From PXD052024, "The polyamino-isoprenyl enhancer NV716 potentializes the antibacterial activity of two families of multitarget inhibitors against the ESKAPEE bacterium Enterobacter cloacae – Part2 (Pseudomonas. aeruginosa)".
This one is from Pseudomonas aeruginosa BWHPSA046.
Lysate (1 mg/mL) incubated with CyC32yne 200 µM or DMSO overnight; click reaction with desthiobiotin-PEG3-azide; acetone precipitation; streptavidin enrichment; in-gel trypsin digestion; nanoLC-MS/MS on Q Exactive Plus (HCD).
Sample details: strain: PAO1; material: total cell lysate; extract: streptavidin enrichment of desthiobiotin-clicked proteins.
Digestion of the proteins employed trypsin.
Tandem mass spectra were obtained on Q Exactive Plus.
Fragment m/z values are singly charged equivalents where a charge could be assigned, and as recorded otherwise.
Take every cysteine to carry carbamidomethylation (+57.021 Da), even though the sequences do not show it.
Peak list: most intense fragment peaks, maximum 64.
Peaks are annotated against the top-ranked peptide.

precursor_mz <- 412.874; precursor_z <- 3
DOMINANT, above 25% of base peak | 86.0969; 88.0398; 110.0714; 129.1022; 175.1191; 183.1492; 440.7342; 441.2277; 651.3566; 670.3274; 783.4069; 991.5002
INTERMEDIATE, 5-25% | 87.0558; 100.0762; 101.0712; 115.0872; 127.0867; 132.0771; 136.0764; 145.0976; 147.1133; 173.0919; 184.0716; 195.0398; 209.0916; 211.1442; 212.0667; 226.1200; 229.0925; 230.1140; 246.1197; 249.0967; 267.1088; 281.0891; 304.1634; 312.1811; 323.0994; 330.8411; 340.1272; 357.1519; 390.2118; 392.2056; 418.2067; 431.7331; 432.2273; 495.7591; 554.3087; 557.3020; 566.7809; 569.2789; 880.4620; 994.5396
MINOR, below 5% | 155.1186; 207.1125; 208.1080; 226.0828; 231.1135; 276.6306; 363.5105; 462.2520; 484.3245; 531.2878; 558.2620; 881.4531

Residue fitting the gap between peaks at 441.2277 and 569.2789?
The gap comes to 128.0512. The residue that fits is glutamine (Q), residue mass 128.0586.

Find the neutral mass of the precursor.
With 1.00728 as the proton mass, (m/z − 1.00728) × 3 = 1235.600 Da.

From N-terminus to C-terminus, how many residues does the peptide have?
Its length is 10 residues.

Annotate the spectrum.
Imm-L/I 86.0969, a1 87.0558, Imm-Q 101.0712, Imm-H 110.0714, y1 175.1191, internal PI-CO 183.1492, internal PI 211.1442, b2-NH3 212.0667, internal QP 226.1200, b2 229.0925, internal TQ 230.1140, internal HE-H2O 249.0967, internal HE 267.1088, y4-NH3²⁺ 276.6306, y2 304.1634, b3-NH3 340.1272, b3 357.1519, y6²⁺ 392.2056, y7-H2O²⁺ 431.7331, y7-NH3²⁺ 432.2273, y7²⁺ 440.7342, y3 441.2277, y8-H2O²⁺ 495.7591, y4 569.2789, y5 670.3274, y6 783.4069, y7 880.4620, y8-NH3 991.5002

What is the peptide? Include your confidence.
#1 NNQPITQHER	near certain

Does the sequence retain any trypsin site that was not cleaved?
None were missed.

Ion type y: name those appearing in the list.
y1, y2, y3, y4, y5, y6 and y7.

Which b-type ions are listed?
b2 and b3.

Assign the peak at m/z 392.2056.
The peak at m/z 392.2056 is y6²⁺: the last 6 residues (ITQHER), charge 2+.